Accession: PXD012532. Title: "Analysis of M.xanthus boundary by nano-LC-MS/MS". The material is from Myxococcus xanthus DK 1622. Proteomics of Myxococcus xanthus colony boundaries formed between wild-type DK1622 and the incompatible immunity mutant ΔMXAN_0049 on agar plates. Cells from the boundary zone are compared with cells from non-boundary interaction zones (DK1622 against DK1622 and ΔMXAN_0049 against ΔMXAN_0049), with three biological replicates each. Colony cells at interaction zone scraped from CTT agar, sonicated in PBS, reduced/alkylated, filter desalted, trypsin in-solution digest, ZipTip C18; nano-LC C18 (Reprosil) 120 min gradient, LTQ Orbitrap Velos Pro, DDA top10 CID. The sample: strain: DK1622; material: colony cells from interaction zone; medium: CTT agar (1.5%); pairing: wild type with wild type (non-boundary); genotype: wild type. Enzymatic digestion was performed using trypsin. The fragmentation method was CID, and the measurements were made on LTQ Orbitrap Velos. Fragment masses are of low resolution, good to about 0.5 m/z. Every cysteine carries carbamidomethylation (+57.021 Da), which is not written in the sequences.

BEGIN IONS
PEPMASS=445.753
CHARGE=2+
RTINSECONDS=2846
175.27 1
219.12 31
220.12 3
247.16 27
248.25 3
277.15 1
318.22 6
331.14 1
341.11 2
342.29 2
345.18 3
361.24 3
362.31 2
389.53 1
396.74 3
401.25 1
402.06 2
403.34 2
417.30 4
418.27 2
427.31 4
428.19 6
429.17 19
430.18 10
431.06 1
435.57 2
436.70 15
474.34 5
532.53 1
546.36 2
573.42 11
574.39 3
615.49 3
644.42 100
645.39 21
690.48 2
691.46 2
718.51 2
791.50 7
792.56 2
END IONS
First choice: VFAVEPTK, probability 99%
Modified residues: none
Molecular formula: C42H67N9O12
Share of listed intensity explained: 76%
Backbone bonds with an ion: 6 of 7
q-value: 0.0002
Protein's organism: Myxococcus xanthus
Fragment matches: 248.25 (y_2 +TK), 345.18 (y_3 +P), 474.34 (y_4 +E), 573.42 (y_5 +V), 644.42 (y_6 +A), 791.50 (y_7 +F), 247.16 (b_2 +VF), 318.22 (b_3 +A), 417.30 (b_4 +V), 546.36 (b_5 +E), 219.12 (a_2), 615.49 (a_6), 436.70 (precursor-H2O(2+)), 574.39 (y_5 iso1), 645.39 (y_6 iso1), 792.56 (y_7 iso1)